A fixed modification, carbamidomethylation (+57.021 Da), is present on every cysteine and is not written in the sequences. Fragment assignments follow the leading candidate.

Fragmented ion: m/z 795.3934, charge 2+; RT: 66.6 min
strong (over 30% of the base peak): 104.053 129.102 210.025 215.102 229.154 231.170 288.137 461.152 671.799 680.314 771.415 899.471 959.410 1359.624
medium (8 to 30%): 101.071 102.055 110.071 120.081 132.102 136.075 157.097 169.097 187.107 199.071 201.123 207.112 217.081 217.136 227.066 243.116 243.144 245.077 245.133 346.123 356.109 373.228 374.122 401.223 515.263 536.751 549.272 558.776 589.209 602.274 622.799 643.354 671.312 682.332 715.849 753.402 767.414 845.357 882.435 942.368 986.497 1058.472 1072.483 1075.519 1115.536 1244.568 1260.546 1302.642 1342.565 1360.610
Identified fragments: 132.102 -> y1; 231.170 -> y2; 1075.519 -> y9; 1302.642 -> y11; 157.097 -> b2; 288.137 -> b3; 401.223 -> b4; 515.263 -> b5; 643.354 -> b6; 771.415 -> b7; 899.471 -> b8; 986.497 -> b9; 1115.536 -> b10; 622.799 -> b11 2+; 1359.624 -> b12; 680.314 -> b12 2+; 753.402 -> b7-H2O; 882.435 -> b8-NH3; 549.272 -> b10-H2O 2+; 671.312 -> b12-H2O 2+; 671.799 -> b12-NH3 2+; 129.102 -> a2; 373.228 -> a4; 187.107 -> int(DV-CO); 199.071 -> int(SE-H2O); 215.102 -> int(DV); 217.081 -> int(SE); 217.136 -> int(ML-CO); 227.066 -> int(ED-H2O); 243.144 -> int(NK); 245.077 -> int(ED); 245.133 -> int(ML); 346.123 -> int(SEE); 461.152 -> int(SEED); 101.071 -> immonium Q; 102.055 -> immonium E; 104.053 -> immonium M
Matches:
* VGMLNKQQSEEDVL: almost certain
Monoisotopic mass: 1588.7767 Da
Error: -2.8 ppm
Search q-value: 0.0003
Organism: Homo sapiens
Neutral mass: 1588.772 Da
Residues the ladder does not order: V1-G2

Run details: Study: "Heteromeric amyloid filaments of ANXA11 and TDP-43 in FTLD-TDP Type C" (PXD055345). Organism(s): Homo sapiens. Experimental condition: material: prefrontal cortex, sarkosyl-insoluble filament extract; clinical group: FTLD-TDP type C; extract: sarkosyl-insoluble, chymotrypsin digest; fraction: 1. Proteolytic enzyme: chymotrypsin. The instrument in this experiment was Q Exactive Plus; ions were fragmented by HCD.